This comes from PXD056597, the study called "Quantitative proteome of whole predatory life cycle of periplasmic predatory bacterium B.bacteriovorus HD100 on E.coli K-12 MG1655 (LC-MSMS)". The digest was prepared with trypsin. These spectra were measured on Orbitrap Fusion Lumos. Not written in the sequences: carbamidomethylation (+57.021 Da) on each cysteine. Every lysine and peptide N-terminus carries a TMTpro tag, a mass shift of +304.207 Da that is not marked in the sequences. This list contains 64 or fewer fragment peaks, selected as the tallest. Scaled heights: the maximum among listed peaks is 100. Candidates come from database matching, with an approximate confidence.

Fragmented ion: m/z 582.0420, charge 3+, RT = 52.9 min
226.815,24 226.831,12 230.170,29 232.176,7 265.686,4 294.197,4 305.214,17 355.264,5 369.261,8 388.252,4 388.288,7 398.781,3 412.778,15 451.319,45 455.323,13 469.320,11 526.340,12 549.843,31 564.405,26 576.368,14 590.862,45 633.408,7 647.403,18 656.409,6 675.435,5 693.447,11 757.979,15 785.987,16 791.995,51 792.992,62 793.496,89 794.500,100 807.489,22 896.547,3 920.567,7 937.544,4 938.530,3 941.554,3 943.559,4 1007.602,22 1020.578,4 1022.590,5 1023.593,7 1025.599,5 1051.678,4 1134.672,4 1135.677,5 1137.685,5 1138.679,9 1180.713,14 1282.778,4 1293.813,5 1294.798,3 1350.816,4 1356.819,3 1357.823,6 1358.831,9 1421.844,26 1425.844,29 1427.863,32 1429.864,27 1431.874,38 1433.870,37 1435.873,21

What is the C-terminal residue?
That is lysine (K).

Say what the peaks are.
451.319,y(1) +K
564.405,y(2) +I
693.447,y(3) +E
807.489,y(4) +N
920.567,y(5) +L
1007.602,y(6) +S
369.261,b(1)(2+) +K
412.778,b(2)(2+) +S
469.320,b(3)(2+) +L
1051.678,b(4) +N
526.340,b(4)(2+)
1180.713,b(5) +E
590.862,b(5)(2+)
1293.813,b(6) +I
647.403,b(6)(2+)
675.435,y(3)-H2O
576.368,p-NH3(3+)
305.214,intact tag

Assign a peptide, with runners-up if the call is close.
#1 KSLNEIK: 0.99

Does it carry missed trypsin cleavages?
Yes, 1; the enzyme did not cut after K1.

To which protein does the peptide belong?
DNA-directed RNA polymerase subunit alpha (rpoA, Q6MJ36), residues 302 to 308.

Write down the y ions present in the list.
y1, y2, y3, y4, y5 and y6.